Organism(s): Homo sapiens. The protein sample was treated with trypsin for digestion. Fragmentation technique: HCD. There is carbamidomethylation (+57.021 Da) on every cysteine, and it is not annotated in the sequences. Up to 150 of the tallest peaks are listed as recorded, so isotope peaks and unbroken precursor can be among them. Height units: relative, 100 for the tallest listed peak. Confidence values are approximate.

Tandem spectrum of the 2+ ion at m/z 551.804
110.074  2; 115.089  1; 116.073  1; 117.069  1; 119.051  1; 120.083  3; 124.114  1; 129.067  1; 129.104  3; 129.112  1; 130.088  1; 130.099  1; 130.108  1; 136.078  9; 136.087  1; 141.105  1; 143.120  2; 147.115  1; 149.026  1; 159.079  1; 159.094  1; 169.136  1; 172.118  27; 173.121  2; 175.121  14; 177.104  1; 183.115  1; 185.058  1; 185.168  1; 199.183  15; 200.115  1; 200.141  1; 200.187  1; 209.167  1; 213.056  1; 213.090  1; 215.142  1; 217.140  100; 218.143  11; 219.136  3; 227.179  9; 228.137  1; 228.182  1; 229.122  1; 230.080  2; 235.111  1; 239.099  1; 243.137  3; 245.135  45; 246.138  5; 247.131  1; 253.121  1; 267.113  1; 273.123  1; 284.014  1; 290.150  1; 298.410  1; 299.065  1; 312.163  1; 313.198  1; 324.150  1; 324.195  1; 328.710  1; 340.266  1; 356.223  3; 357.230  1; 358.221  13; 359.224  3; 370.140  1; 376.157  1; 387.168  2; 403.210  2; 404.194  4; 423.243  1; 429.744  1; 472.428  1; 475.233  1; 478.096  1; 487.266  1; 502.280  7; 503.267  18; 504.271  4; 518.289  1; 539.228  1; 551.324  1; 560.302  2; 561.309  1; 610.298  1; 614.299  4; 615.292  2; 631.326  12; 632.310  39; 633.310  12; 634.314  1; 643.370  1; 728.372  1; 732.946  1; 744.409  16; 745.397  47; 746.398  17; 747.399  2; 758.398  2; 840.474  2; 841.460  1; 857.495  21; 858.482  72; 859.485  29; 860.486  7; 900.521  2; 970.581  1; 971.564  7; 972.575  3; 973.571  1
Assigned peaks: 175.121 (y1 +R), 290.150 (y2 +N[Deamidated]), 404.194 (y3 +N), 503.267 (y4 +V), 632.310 (y5 +E), 745.397 (y6 +L), 858.482 (y7 +L), 429.744 (y7++), 971.564 (y8 +I), 245.135 (b2 +MI), 358.221 (b3 +L), 273.123 (y2-NH3), 387.168 (y3-NH3), 614.299 (y5-H2O), 728.372 (y6-NH3), 840.474 (y7-H2O), 841.460 (y7-NH3), 217.140 (a2), 199.183 (internal IL-CO), 215.142 (internal LE-CO), 227.179 (internal IL), 229.122 (internal EV), 230.080 (internal NN[Deamidated]), 243.137 (internal LE), 340.266 (internal ILL), 356.223 (internal LLE), 200.187 (internal IL-CO iso1), 218.143 (a2 iso1), 228.182 (internal IL iso1), 246.138 (b2 iso1), 357.230 (internal LLE iso1), 359.224 (b3 iso1), 504.271 (y4 iso1), 633.310 (y5 iso1), 634.314 (y5 iso2), 746.398 (y6 iso1), 747.399 (y6 iso2), 859.485 (y7 iso1), 860.486 (y7 iso2), 972.575 (y8 iso1), 973.571 (y8 iso2)
Proposed sequence: MILLEVNN[Deamidated]R
ID confidence: 90%
Also possible: MILLEVN[Deamidated]NR [10%]
Modified residues: deamidation on N8
Elemental formula: C47H83N13O15S
Backbone bonds with an ion: 8 of 8
Source protein: Actin-related protein 2/3 complex subunit 2 (ARPC2, O15144)
Species: Homo sapiens
Measured neutral mass: 1101.593 Da
Stretches of unproven order: none